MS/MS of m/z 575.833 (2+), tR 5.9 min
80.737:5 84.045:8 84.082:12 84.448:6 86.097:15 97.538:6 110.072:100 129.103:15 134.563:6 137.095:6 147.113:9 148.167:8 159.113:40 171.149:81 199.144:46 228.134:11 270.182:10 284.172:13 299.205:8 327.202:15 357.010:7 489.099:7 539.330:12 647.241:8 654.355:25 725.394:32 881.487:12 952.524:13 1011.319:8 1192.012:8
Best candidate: VVPKDKEAHK 90%
Formula: C51H87N15O15 | Theoretical neutral mass: 1149.6506 Da | Share of listed intensity explained: 54% | Bond coverage: 3 of 9 | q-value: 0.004 | Source protein: Putative inner membrane protein (BCM300_00189, A0A238GTH9) | Location: 159-168 | Residues the ladder does not order: P3-A8
Interpreted peaks: {"E-H2O immonium": 84.05, "K-NH3 immonium": 84.08, "H immonium": 110.07, "y1-H2O": 129.10, "y1": 147.11, "a2": 171.15, "b2": 199.14, "y2": 284.17, "y8": 952.52}

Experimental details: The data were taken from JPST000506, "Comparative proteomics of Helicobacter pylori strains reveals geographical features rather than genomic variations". Recorded for this sample: organism: Helicobacter pylori. Digestion: trypsin.